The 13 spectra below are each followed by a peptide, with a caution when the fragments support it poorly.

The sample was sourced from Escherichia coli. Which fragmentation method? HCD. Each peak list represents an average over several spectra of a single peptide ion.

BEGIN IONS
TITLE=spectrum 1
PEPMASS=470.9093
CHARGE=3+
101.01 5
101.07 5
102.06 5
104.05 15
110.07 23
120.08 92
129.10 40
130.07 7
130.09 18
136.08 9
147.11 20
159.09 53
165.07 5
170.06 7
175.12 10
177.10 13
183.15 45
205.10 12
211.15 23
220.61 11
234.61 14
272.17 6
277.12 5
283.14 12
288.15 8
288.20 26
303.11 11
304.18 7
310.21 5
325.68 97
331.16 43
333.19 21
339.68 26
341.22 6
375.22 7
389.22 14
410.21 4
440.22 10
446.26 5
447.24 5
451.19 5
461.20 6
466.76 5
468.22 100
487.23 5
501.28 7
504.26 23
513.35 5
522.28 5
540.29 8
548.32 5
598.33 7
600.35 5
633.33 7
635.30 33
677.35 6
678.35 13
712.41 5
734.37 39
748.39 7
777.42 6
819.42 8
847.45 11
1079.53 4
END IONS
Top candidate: [Acetyl]-MRHPLVMGNWK
Confidence in the match: 99%
Other possibilities: none
Explained intensity: 31%
Labelled peaks: 104.05 -> immonium M, 110.07 -> immonium H, 129.10 -> y1-H2O, 130.09 -> y1-NH3, 147.11 -> y1, 159.09 -> immonium W, 303.11 -> int MGN, 310.21 -> int PLV, 333.19 -> y2, 447.24 -> y3, 487.23 -> y4-NH3, 504.26 -> y4, 635.30 -> y5, 677.35 -> b5, 734.37 -> y6, 847.45 -> y7

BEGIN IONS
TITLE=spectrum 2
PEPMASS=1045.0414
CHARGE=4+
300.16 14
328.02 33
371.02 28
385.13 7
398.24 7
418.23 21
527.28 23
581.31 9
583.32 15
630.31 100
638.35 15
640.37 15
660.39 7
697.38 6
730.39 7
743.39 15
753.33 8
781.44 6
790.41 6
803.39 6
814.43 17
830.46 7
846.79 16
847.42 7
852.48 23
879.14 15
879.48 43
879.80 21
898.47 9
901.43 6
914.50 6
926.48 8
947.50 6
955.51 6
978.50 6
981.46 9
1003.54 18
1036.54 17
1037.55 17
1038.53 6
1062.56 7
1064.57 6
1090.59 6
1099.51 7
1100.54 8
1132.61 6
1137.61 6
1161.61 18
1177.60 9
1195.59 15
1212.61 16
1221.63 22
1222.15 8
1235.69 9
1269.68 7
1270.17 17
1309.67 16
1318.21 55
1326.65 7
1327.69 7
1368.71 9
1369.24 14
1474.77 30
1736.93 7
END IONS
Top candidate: NLGIELTDDQLN[Deamidated]ITPPPDVN[Deamidated]GLKKDPSLSLYAIPDGDVK
Confidence in the match: 90%
Other possibilities: none
Explained intensity: 47%
Labelled peaks: 300.16 -> int GIE, 385.13 -> int PDGD, 398.24 -> b4, 418.23 -> y4, 527.28 -> b5, 630.31 -> y6, 640.37 -> b6, 743.39 -> y7, 814.43 -> y8, 879.48 -> y25+++, 879.80 -> y25+++ M+1, 914.50 -> y17-H2O++, 1090.59 -> y10, 1099.51 -> b10, 1177.60 -> y11, 1195.59 -> b11-NH3, 1212.61 -> b11, 1221.63 -> y23++, 1222.15 -> y23++ M+1, 1270.17 -> y24++, 1369.24 -> y26++, 1474.77 -> y14

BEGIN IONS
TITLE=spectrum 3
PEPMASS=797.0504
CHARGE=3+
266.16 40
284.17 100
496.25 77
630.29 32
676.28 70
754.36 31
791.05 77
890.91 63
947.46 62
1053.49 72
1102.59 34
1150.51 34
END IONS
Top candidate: MRESGDIHSHHGWLHLPDHK
Confidence in the match: 90%
Other possibilities: none
Explained intensity: 91%
Labelled peaks: 266.16 -> y2-H2O, 284.17 -> y2, 496.25 -> y4, 676.28 -> b6, 791.05 -> parent-H2O+++, 890.91 -> b15++, 947.46 -> b16++, 1053.49 -> b18++, 1102.59 -> y9, 1150.51 -> b10

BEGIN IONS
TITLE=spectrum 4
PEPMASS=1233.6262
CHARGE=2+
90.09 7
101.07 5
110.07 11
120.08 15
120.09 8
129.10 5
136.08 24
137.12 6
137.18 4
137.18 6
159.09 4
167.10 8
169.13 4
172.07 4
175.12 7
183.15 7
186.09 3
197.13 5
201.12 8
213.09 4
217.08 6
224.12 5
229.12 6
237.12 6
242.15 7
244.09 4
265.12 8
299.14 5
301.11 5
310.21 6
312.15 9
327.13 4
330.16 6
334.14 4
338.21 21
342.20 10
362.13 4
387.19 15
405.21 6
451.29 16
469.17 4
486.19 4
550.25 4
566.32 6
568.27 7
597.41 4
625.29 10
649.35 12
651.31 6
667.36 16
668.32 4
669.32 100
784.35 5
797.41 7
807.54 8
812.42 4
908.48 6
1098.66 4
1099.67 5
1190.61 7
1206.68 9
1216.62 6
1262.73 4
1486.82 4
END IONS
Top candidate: NGENALAFYSHYYQ[Deamidated]PLPLVLR
Confidence in the match: 75%
Other possibilities: NGEN[Deamidated]ALAFYSHYYQPLPLVLR (10%)
Labelled peaks (top candidate): 110.07 -> immonium H, 120.08 -> immonium F, 136.08 -> immonium Y, 172.07 -> b2, 175.12 -> y1, 301.11 -> b3, 469.17 -> b5-NH3, 486.19 -> b5, 597.41 -> y5, 807.54 -> y7

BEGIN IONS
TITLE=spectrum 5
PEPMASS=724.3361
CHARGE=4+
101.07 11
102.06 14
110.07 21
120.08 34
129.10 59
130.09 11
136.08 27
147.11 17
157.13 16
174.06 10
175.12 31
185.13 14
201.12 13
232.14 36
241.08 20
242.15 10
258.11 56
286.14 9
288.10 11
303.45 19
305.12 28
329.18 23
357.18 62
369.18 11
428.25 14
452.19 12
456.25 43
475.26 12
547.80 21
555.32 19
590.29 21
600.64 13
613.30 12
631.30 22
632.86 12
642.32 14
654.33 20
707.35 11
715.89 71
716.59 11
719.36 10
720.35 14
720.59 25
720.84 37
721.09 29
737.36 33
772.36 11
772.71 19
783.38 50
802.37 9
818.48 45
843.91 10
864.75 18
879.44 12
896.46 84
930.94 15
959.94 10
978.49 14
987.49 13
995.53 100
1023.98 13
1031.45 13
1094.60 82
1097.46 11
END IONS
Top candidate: N[Deamidated]WFEKESGDISN[Deamidated]HQIEQIFDKDGR
Confidence in the match: 90%
Other possibilities: none
Explained intensity: 15%
Labelled peaks: 101.07 -> immonium Q, 102.06 -> immonium E, 110.07 -> immonium H, 120.08 -> immonium F, 175.12 -> y1, 232.14 -> y2, 369.18 -> y6++, 475.26 -> y4, 590.29 -> y5, 737.36 -> y6, 978.49 -> y8

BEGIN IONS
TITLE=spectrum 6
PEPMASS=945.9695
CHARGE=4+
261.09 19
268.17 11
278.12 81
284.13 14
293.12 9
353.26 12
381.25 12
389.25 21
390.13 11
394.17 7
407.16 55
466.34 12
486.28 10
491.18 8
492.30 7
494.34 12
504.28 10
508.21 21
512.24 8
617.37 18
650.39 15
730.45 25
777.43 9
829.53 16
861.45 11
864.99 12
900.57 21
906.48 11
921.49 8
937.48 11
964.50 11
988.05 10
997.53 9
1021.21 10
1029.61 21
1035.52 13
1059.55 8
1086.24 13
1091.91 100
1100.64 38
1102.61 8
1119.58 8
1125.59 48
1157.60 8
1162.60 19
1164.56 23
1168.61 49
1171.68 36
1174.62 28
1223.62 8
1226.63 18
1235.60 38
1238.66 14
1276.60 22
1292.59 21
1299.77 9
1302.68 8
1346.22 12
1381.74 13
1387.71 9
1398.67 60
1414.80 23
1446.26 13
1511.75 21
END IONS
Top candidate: NYETPDAVEASQKGSNDFVTNVDKAAEAVIIDTIR
Confidence in the match: 99%
Other possibilities: none
Explained intensity: 68%
Labelled peaks: 261.09 -> b2-NH3, 278.12 -> b2, 284.13 -> int PDA, 293.12 -> int YE, 389.25 -> y3, 390.13 -> b3-NH3, 394.17 -> int YET, 407.16 -> b3, 486.28 -> y4-H2O, 491.18 -> b4-NH3, 504.28 -> y4, 508.21 -> b4, 512.24 -> int PDAVE, 617.37 -> y5, 650.39 -> y12++, 730.45 -> y6, 829.53 -> y7, 864.99 -> y16++, 900.57 -> y8, 921.49 -> y26+++, 964.50 -> y27+++, 988.05 -> y18++, 997.53 -> y28+++, 1021.21 -> y29+++, 1029.61 -> y9, 1059.55 -> y30+++, 1091.91 -> y31+++, 1100.64 -> y10, 1125.59 -> y32+++, 1168.61 -> y33+++, 1171.68 -> y11, 1174.62 -> y22++, 1238.66 -> y23++, 1299.77 -> y12, 1302.68 -> y24++, 1346.22 -> y25++, 1381.74 -> y26++, 1414.80 -> y13, 1446.26 -> y27++

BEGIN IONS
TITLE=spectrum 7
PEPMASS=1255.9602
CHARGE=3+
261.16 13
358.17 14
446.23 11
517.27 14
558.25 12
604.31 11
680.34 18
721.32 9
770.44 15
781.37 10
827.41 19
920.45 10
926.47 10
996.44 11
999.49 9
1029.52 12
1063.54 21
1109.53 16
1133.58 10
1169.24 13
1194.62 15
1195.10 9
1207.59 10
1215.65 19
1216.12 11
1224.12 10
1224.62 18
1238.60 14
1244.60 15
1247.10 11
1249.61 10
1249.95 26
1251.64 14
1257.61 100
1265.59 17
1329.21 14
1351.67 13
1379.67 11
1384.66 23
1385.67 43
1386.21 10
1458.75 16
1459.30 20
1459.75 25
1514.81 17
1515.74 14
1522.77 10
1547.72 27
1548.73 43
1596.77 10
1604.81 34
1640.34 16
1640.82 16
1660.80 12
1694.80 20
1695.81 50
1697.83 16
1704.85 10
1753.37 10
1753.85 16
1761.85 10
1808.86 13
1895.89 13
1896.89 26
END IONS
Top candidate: NKDEAYQFLN[Deamidated]YLLRPDVVAHISDHVFYANANK
Confidence in the match: 99%
Other possibilities: none
Explained intensity: 33%
Labelled peaks: 261.16 -> y2, 358.17 -> b3, 446.23 -> y4, 517.27 -> y5, 558.25 -> b5, 680.34 -> y6, 721.32 -> b6, 827.41 -> y7, 926.47 -> y8, 996.44 -> b8, 1063.54 -> y9, 1109.53 -> b9, 1133.58 -> y20++, 1194.62 -> b20++, 1249.95 -> parent-H2O+++, 1265.59 -> y11, 1515.74 -> y13, 1596.77 -> b13-NH3, 1604.81 -> y27++, 1640.34 -> y28++, 1640.82 -> y28++ M+1, 1660.80 -> b28++, 1704.85 -> y29++, 1753.37 -> b30++, 1753.85 -> y30-NH3++

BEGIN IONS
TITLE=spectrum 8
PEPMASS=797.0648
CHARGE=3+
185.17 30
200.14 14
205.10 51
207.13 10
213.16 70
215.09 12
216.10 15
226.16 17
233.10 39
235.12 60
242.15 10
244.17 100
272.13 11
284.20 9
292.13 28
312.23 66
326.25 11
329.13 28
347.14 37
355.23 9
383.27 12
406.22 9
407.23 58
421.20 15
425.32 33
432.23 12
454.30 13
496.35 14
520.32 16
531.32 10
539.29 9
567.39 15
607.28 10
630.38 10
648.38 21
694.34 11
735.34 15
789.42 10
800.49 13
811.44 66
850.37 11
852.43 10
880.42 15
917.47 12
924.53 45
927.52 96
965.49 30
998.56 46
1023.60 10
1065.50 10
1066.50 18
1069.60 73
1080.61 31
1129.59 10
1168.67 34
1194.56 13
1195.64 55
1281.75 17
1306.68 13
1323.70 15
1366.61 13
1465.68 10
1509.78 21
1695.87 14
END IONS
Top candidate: MTNLPHWWQN[Deamidated]GVIYQIYPK
Confidence in the match: 99%
Other possibilities: none
Explained intensity: 66%
Labelled peaks: 185.17 -> int VI-CO, 205.10 -> a2, 207.13 -> int PH-CO, 213.16 -> int VI, 215.09 -> b2-H2O, 216.10 -> int TN, 226.16 -> y2-H2O, 233.10 -> b2, 235.12 -> int PH, 242.15 -> int QI, 244.17 -> y2, 272.13 -> int N[Deamidated]GV, 292.13 -> int YQ, 329.13 -> b3-H2O, 347.14 -> b3, 406.22 -> y6++, 407.23 -> y3, 421.20 -> int PHW, 520.32 -> y4, 607.28 -> int PHWW, 648.38 -> y5, 694.34 -> b6, 735.34 -> int PHWWQ, 811.44 -> y6, 850.37 -> int PHWWQN[Deamidated], 852.43 -> a7, 880.42 -> b7, 924.53 -> y7, 965.49 -> y15++, 1023.60 -> y8, 1066.50 -> b8, 1080.61 -> y9, 1129.59 -> y18++, 1194.56 -> b9, 1195.64 -> y10, 1306.68 -> y11-NH3, 1323.70 -> y11, 1366.61 -> b11, 1465.68 -> b12, 1509.78 -> y12, 1695.87 -> y13

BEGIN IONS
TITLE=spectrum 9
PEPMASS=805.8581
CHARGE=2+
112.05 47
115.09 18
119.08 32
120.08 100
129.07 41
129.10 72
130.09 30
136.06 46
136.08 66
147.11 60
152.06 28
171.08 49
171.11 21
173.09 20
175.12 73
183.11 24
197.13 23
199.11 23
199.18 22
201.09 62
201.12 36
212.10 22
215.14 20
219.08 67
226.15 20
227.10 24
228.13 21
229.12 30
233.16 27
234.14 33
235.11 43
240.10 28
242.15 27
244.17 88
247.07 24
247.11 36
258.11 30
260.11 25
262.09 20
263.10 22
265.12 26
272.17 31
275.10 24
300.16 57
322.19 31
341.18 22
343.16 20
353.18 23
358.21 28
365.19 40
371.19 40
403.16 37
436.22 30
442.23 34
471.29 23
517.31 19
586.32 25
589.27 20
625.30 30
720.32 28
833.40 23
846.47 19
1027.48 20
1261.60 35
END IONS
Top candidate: N[Deamidated]FASYGHLMGEMPR
Confidence in the match: 99%
Other possibilities: none
Explained intensity: 21%
Labelled peaks: 120.08 -> immonium F, 136.08 -> immonium Y, 175.12 -> y1, 235.11 -> a2, 263.10 -> b2, 272.17 -> y2, 403.16 -> b4-H2O, 589.27 -> y5, 720.32 -> y6, 833.40 -> y7, 1027.48 -> y9

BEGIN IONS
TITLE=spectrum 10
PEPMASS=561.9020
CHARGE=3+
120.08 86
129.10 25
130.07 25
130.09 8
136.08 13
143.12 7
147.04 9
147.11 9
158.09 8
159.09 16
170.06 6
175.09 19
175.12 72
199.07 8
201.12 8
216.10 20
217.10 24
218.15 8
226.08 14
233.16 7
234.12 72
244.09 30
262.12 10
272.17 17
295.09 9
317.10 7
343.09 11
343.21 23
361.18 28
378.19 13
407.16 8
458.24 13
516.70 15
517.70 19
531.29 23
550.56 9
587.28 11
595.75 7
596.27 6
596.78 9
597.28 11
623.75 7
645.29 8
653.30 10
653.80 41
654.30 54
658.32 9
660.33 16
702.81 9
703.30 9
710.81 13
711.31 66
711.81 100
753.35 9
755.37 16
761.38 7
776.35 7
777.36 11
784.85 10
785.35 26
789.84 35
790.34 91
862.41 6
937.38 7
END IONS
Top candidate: N[Deamidated]FDN[Deamidated]MREDEGLADR
Confidence in the match: 99%
Other possibilities: none
Explained intensity: 44%
Labelled peaks: 120.08 -> immonium F, 158.09 -> y1-NH3, 175.12 -> y1, 361.18 -> y3, 531.29 -> y5, 587.28 -> y10-H2O++, 596.27 -> y10++, 596.78 -> y10++ M+1, 597.28 -> y10++ M+2, 645.29 -> y11-NH3++, 653.80 -> y11++, 654.30 -> y11++ M+1, 660.33 -> y6, 702.81 -> y12-NH3++, 703.30 -> y12-NH3++ M+1, 711.31 -> y12++, 711.81 -> y12++ M+1, 776.35 -> y13-NH3++, 784.85 -> y13++

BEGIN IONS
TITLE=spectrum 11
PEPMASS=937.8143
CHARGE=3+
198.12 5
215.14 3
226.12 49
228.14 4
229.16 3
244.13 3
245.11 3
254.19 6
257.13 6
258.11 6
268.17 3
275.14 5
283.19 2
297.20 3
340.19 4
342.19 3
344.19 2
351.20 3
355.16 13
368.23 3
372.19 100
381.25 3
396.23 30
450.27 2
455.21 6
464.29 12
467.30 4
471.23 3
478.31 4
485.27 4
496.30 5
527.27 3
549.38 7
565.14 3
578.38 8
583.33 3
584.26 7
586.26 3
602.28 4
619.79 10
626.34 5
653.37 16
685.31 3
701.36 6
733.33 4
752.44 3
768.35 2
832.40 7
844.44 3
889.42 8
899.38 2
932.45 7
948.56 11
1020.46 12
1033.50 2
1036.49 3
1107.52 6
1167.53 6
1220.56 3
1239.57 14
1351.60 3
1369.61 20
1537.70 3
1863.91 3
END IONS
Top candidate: MPLEDFVGMFAMPALNVPVVPAIPQQ
Confidence in the match: 99%
Other possibilities: none
Explained intensity: 72%
Labelled peaks: 198.12 -> int PQ-CO, 226.12 -> int PQ, 228.14 -> int LN, 257.13 -> y2-H2O, 258.11 -> y2-NH3, 268.17 -> int VPA, 275.14 -> y2, 340.19 -> int PLE, 342.19 -> b3, 355.16 -> y3-NH3, 372.19 -> y3, 381.25 -> int VPAI, 396.23 -> int PALN, 455.21 -> int PLED, 464.29 -> int PVVPA, 471.23 -> b4, 485.27 -> y4, 586.26 -> b5, 602.28 -> int PLEDF, 653.37 -> y6, 701.36 -> int PLEDFV, 733.33 -> b6, 832.40 -> b7, 889.42 -> b8, 948.56 -> y9, 1020.46 -> b9, 1167.53 -> b10, 1220.56 -> b11-H2O, 1351.60 -> b12-H2O, 1369.61 -> b12, 1537.70 -> b14, 1863.91 -> b17

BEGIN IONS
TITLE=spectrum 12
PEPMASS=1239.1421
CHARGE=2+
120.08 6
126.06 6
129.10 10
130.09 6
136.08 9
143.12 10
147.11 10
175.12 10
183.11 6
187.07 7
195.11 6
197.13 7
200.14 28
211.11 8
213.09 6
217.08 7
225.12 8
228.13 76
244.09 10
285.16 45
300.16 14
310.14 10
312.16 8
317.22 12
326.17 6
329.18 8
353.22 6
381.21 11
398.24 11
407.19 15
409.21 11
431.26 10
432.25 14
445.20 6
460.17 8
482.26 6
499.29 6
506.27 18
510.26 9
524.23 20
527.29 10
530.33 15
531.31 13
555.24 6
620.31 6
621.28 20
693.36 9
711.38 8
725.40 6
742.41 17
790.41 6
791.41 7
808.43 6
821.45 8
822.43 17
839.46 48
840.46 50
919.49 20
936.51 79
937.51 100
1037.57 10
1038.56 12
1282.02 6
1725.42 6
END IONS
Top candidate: NLGIELTDDQLN[Deamidated]ITPPPDVNGLK
Confidence in the match: 65%
Other possibilities: NLGIELTDDQLNITPPPDVN[Deamidated]GLK (35%)
Labelled peaks (top candidate): 129.10 -> y1-H2O, 130.09 -> y1-NH3, 147.11 -> y1, 195.11 -> int PP, 200.14 -> a2, 211.11 -> b2-NH3, 213.09 -> int PD, 217.08 -> int TD, 228.13 -> b2, 244.09 -> int DQ, 285.16 -> b3, 300.16 -> int GIE, 310.14 -> int PPD, 312.16 -> int PDV, 317.22 -> y3, 381.21 -> b4-NH3, 398.24 -> b4, 407.19 -> int PPPD, 409.21 -> int PPDV, 431.26 -> y4, 445.20 -> int LTDD, 460.17 -> int TDDQ, 499.29 -> a5, 506.27 -> int PPPDV, 510.26 -> b5-NH3, 527.29 -> b5, 530.33 -> y5, 620.31 -> int PPPDVN, 725.40 -> y7-NH3, 742.41 -> y7, 821.45 -> y8-H2O, 822.43 -> y8-NH3, 839.46 -> y8, 840.46 -> y8 M+1, 936.51 -> y9, 1037.57 -> y10, 1038.56 -> y10 M+1

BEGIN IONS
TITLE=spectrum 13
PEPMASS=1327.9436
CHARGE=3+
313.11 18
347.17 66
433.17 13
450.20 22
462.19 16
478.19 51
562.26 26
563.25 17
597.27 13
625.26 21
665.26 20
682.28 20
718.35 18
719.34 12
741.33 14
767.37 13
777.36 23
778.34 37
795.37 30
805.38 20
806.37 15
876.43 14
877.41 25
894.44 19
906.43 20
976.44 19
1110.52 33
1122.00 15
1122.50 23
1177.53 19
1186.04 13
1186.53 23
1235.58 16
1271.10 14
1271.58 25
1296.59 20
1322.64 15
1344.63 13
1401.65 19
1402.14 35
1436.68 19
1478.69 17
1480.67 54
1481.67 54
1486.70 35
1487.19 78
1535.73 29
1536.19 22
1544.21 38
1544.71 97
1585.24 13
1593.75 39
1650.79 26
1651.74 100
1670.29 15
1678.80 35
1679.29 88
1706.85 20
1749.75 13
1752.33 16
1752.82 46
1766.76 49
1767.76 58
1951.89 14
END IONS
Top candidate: NTDFFGLVDGLN[Deamidated]FAVQYQGKN[Deamidated]GNPSGEGFTSGVTNN[Deamidated]GR
Confidence in the match: 90%
Other possibilities: NTDFFGLVDGLN[Deamidated]FAVQYQGKN[Deamidated]GNPSGEGFTSGVTN[Deamidated]NGR (5%)
Explained intensity: 85%
Labelled peaks (top candidate): 313.11 -> b3-H2O, 347.17 -> y3, 450.20 -> a4, 478.19 -> b4, 562.26 -> y5, 597.27 -> a5, 625.26 -> b5, 665.26 -> b6-NH3, 682.28 -> b6, 718.35 -> y7, 767.37 -> a7, 777.36 -> b7-H2O, 778.34 -> b7-NH3, 795.37 -> b7, 805.38 -> y8, 806.37 -> y8 M+1, 876.43 -> b8-H2O, 877.41 -> b8-NH3, 894.44 -> b8, 906.43 -> y9, 976.44 -> y20++, 1110.52 -> y11, 1122.00 -> y22++, 1122.50 -> y22++ M+1, 1177.53 -> y23-NH3++, 1186.04 -> y23++, 1186.53 -> y23++ M+1, 1235.58 -> y24++, 1271.10 -> y25++, 1271.58 -> y25++ M+1, 1296.59 -> y13, 1344.63 -> y26++, 1402.14 -> y27++, 1478.69 -> y29-NH3++, 1480.67 -> y15, 1481.67 -> y15 M+1, 1487.19 -> y29++, 1536.19 -> y30-NH3++, 1544.71 -> y30++, 1585.24 -> y31-H2O++, 1593.75 -> b15-H2O, 1650.79 -> y32++, 1651.74 -> y17, 1670.29 -> y33-H2O++, 1679.29 -> y33++, 1749.75 -> y18-NH3, 1752.33 -> b34-H2O++, 1752.82 -> y34++, 1766.76 -> y18, 1767.76 -> y18 M+1, 1951.89 -> y20